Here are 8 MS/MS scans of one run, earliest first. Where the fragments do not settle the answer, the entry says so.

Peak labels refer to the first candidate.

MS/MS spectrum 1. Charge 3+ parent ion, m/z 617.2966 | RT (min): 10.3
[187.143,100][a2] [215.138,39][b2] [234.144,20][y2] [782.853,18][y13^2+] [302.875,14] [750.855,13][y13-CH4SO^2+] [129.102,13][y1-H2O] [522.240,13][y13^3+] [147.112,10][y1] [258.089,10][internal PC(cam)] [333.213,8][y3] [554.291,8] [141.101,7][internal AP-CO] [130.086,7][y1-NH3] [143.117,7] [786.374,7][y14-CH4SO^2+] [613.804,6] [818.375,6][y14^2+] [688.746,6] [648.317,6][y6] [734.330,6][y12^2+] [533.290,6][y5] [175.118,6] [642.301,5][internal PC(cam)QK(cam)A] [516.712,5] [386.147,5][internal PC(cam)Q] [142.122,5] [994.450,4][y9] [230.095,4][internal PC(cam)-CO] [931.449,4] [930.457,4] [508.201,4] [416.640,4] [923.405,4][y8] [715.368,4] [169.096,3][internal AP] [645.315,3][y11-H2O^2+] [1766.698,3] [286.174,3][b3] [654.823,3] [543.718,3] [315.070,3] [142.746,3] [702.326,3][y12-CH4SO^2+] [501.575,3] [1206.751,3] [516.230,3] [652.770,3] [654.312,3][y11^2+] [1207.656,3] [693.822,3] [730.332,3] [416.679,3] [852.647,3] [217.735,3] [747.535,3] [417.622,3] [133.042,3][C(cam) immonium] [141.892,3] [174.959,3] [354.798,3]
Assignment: TIAPC(cam)QK(cam)AM(ox)QDAEVSK
Confidence in the match: more likely than not, 75%

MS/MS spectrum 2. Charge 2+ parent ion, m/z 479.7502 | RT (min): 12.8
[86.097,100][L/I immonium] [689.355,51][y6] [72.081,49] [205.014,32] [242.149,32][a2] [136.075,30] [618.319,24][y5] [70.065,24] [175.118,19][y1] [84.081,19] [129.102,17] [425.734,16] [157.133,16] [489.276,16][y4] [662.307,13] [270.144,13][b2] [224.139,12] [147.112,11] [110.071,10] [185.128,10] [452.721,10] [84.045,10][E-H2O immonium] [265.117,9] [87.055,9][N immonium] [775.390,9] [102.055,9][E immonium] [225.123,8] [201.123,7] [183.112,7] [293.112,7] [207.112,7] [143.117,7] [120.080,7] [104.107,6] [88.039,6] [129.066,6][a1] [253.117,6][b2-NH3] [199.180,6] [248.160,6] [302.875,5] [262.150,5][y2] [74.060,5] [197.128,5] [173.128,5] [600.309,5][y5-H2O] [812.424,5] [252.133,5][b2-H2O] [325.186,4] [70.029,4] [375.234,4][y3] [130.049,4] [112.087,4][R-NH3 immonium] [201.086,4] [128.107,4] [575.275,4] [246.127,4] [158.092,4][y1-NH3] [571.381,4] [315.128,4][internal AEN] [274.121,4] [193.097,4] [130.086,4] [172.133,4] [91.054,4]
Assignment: (ac)-NLAENISR
Confidence in the match: about even, 60%

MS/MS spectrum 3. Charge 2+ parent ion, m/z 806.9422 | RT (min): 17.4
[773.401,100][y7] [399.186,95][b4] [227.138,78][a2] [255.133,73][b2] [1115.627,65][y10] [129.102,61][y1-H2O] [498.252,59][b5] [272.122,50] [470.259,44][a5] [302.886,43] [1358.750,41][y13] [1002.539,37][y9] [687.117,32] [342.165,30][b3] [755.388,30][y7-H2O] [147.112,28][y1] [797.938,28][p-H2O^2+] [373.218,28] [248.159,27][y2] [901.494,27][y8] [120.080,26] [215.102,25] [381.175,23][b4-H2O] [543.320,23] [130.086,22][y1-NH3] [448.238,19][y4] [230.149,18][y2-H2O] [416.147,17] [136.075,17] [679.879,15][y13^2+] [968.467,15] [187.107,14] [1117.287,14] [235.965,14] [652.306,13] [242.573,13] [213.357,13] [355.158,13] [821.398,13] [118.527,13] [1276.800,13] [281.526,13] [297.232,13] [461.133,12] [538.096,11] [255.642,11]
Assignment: (+26)-VESGVLTKPVEAETK
Confidence in the match: highly likely, 90%

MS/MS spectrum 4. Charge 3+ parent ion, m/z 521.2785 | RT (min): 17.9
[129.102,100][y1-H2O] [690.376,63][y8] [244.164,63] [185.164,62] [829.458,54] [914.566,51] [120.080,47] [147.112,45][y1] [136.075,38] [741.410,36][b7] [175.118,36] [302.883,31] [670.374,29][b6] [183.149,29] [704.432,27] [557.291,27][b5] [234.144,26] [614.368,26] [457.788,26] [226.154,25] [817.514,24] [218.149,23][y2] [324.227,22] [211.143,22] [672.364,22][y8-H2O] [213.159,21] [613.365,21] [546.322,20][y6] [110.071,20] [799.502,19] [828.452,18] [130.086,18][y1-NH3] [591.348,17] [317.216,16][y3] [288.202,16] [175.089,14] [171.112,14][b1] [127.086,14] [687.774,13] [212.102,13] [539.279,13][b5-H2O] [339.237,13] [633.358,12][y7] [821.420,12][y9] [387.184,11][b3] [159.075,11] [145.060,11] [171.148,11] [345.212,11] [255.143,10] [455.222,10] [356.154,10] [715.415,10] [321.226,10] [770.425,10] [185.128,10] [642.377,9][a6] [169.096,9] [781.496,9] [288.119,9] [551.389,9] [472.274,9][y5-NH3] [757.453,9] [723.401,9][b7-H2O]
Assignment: (ac)-KSEIGIAMGSGTAVAK
Confidence in the match: highly likely, 85%

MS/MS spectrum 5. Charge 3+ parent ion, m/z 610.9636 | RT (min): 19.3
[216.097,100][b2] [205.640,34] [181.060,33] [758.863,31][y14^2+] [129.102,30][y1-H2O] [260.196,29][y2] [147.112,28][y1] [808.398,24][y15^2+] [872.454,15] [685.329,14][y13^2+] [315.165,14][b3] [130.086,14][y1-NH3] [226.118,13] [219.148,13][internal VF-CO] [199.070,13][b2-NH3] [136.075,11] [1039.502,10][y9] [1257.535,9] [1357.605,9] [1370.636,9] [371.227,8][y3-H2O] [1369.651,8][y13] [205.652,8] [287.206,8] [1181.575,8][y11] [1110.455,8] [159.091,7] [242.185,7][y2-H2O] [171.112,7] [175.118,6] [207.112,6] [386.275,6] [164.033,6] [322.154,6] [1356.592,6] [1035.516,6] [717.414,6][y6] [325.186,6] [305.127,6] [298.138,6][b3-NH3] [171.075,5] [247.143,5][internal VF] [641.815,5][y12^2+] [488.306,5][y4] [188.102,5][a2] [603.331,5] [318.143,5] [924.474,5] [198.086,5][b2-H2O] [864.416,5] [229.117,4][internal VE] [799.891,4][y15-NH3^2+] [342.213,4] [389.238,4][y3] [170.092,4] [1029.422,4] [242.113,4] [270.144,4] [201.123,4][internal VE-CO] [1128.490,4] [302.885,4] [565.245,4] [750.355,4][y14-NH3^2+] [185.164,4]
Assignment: SQVFSTAADGQTQVEIK with a sodium ion in place of a proton (+21.982 Da); the site is not settled
Confidence in the match: highly likely, 90%

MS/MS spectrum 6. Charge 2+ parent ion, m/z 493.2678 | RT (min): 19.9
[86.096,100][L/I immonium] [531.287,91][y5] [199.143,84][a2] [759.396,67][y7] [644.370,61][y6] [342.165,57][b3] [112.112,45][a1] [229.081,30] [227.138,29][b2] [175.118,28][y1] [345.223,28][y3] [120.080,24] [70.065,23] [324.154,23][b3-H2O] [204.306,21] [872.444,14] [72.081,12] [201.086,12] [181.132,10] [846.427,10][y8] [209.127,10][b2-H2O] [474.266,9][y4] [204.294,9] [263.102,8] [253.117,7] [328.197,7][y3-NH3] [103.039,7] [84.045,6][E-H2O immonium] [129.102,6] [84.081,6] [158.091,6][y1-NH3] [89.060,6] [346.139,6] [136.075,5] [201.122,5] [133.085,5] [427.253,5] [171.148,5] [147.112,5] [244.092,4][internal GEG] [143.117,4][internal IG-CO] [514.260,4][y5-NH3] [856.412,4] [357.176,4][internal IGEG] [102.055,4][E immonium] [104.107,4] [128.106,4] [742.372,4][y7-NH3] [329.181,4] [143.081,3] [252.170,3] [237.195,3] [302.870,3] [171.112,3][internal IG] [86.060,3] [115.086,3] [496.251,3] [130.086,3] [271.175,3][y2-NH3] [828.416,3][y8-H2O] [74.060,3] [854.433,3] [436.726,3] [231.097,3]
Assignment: (+26)-LSDIGEGIR
Confidence in the match: more likely than not, 70%

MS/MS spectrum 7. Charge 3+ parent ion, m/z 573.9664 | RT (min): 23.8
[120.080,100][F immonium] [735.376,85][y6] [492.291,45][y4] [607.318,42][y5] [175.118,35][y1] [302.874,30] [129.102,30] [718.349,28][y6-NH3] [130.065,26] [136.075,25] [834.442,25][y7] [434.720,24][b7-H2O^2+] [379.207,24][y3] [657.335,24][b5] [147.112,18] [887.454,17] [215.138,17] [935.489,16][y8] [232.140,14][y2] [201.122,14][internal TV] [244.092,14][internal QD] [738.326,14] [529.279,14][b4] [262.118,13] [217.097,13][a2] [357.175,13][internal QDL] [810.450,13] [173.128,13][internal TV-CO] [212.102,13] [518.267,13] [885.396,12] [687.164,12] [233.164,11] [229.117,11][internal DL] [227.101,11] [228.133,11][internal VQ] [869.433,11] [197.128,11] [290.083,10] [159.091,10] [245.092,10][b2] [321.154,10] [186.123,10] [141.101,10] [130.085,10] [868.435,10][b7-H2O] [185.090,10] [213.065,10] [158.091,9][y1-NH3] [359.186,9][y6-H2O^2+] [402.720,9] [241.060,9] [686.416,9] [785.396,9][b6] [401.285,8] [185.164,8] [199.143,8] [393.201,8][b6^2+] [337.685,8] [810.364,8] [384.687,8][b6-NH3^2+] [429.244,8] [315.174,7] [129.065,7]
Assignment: M(ox)PK(cam)VQQTVQDLFGR
Confidence in the match: more likely than not, 70%

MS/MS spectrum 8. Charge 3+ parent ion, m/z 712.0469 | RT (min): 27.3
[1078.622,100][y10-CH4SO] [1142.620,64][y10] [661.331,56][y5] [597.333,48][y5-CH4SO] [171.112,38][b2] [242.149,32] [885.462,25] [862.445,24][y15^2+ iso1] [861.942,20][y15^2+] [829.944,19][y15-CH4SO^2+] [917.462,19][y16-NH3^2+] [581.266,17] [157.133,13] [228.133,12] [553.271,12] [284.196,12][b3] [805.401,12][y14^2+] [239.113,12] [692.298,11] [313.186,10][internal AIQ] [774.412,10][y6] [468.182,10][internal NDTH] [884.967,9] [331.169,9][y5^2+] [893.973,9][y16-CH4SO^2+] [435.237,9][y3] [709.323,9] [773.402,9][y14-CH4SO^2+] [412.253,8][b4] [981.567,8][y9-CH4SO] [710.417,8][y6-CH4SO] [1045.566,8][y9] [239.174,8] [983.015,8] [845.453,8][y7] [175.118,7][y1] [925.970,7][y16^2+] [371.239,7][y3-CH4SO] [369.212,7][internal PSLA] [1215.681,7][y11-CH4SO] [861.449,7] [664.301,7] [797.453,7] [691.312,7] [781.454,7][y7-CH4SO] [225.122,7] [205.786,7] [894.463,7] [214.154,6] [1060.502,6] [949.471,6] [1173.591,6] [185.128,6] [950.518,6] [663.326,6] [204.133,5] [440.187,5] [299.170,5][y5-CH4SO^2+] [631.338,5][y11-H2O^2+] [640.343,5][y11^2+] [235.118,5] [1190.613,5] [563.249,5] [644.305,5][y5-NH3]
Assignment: VAIQLNDTHPSLAIPELM(ox)R
Confidence in the match: less likely, 35%

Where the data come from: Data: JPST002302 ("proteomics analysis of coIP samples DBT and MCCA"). Material from Mus musculus was analysed. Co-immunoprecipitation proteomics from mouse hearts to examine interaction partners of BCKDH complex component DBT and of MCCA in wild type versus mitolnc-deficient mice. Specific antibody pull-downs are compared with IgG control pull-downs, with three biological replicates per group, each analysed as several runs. Recorded for this sample: genotype: wild type; treatment: anti-DBT antibody pull-down. Digested with trypsin. The mass spectrometer used was Q Exactive, with HCD as the fragmentation method.